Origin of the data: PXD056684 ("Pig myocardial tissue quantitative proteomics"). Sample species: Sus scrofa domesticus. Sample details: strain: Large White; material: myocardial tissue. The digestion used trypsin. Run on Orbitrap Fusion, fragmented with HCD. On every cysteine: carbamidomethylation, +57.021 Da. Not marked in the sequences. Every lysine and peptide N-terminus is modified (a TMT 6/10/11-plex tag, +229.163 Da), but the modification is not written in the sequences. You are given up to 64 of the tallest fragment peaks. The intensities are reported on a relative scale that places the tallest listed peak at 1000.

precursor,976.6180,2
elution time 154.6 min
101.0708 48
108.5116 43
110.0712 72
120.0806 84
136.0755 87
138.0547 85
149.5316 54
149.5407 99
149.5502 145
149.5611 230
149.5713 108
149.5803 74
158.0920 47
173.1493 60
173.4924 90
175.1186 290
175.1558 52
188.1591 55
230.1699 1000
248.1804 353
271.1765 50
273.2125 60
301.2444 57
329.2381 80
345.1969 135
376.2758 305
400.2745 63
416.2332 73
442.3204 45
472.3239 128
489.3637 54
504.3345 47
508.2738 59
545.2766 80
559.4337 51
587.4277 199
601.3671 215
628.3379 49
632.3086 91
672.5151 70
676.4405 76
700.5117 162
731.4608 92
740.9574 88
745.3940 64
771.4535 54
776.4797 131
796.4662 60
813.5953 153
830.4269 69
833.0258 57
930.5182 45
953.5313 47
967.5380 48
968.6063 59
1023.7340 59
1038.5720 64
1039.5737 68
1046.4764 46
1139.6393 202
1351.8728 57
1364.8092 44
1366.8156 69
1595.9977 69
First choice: KLLPLVNDEALIR
Certainty: very strong, 99%
Competing matches: nothing close
Molecular formula: C84[13C]8H160N20[15N]2O23
Theoretical neutral mass: 1951.2236 Da
Error: -1.1 ppm
Share of listed intensity explained: 44%
Residues whose order the peaks leave open: P4-L5, V6-D8
Labelled peaks:
101.0708 48 n/a
108.5116 43 n/a
110.0712 72 n/a
120.0806 84 n/a
136.0755 87 n/a
138.0547 85 n/a
149.5316 54 n/a
149.5407 99 n/a
149.5502 145 n/a
149.5611 230 n/a
149.5713 108 n/a
149.5803 74 n/a
158.0920 47 y1-NH3
173.1493 60 n/a
173.4924 90 n/a
175.1186 290 y1
175.1558 52 n/a
188.1591 55 n/a
230.1699 1000 cleaved tag
248.1804 353 n/a
271.1765 50 y2-NH3
273.2125 60 n/a
301.2444 57 n/a
329.2381 80 n/a
345.1969 135 n/a
376.2758 305 n/a
400.2745 63 n/a
416.2332 73 n/a
442.3204 45 n/a
472.3239 128 y4
489.3637 54 n/a
504.3345 47 n/a
508.2738 59 n/a
545.2766 80 n/a
559.4337 51 a1
587.4277 199 b1
601.3671 215 y5
628.3379 49 n/a
632.3086 91 n/a
672.5151 70 a2
676.4405 76 b8²⁺
700.5117 162 b2
731.4608 92 n/a
740.9574 88 b9²⁺
745.3940 64 n/a
771.4535 54 n/a
776.4797 131 b10²⁺
796.4662 60 n/a
813.5953 153 b3
830.4269 69 n/a
833.0258 57 b11²⁺
930.5182 45 n/a
953.5313 47 n/a
967.5380 48 n/a
968.6063 59 n/a
1023.7340 59 b5
1038.5720 64 n/a
1039.5737 68 n/a
1046.4764 46 n/a
1139.6393 202 y10
1351.8728 57 b8
1364.8092 44 n/a
1366.8156 69 n/a
1595.9977 69 n/a